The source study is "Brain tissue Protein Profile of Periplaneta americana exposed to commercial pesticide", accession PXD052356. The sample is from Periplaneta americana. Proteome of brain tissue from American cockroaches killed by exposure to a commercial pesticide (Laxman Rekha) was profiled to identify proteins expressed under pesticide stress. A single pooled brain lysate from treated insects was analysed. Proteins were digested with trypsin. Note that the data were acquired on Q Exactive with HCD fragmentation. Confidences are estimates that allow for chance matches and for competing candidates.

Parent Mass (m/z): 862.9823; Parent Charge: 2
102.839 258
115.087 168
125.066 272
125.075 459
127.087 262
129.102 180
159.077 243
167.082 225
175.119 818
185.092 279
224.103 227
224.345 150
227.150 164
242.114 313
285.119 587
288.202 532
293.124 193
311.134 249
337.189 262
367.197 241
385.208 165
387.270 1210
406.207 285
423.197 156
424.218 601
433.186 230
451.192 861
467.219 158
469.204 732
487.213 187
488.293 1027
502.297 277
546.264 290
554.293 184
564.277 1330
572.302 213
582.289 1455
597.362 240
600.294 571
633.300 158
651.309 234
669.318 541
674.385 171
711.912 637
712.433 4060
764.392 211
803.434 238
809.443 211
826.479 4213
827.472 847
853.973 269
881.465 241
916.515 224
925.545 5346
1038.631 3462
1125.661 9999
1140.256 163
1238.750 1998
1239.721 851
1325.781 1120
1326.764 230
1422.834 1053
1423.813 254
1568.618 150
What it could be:
1) TGSGPSLSIVNPLDVLR (confidence 99%)
Modifications: none
Theoretical neutral mass: 1723.9468 Da
Cleavages seen: 13 of 16
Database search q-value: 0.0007
Order not fixed by the main ion series: T1-G2, S3-G4, P12-L13
Labelled peaks:
mz,ion
175.119,y1
288.202,y2
387.270,y3
502.297,y4
712.433,y6
826.479,y7
925.545,y8
1038.631,y9
1125.661,y10
1238.750,y11
1325.781,y12
1422.834,y13
711.912,y13²⁺
159.077,b2
487.213,b6
600.294,b7
597.362,y5-H2O
809.443,y7-NH3
285.119,b4-H2O
469.204,b6-H2O
582.289,b7-H2O
669.318,b8-H2O
881.465,b10-H2O
572.302,a7
853.973,precursor-H2O²⁺
167.082,internal PS-H2O
185.092,internal PS
224.103,internal SGP-H2O
242.114,internal SGP
385.208,internal PSLS